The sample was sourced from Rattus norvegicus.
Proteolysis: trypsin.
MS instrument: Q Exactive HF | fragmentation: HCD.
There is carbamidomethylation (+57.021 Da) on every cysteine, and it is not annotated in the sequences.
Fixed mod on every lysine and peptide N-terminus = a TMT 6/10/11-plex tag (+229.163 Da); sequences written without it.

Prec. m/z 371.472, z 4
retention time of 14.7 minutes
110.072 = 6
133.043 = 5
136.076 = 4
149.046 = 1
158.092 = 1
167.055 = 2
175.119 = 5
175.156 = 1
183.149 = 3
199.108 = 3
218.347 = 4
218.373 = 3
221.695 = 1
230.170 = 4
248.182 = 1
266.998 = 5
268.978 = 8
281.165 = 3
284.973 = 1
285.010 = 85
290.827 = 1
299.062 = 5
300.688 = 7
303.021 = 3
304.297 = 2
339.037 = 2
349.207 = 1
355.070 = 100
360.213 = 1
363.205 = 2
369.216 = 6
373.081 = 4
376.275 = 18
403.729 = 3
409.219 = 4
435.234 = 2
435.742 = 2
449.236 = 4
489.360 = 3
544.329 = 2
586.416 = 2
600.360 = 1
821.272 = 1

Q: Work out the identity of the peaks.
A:
imm H	110.072
imm C(cam)	133.043
intact tag	230.170
b3++	300.688
b4-H2O++	360.213
b4++	369.216
y1	376.275
b5++	449.236
y2	489.360
y3	586.416
b3	600.360

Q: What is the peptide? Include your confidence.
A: RVDHCPIK, 99%

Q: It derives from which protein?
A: peptidylprolyl isomerase (Fkbp2, D3ZZR9), residues 98 to 105; the same sequence is also encoded elsewhere (other genes: 1).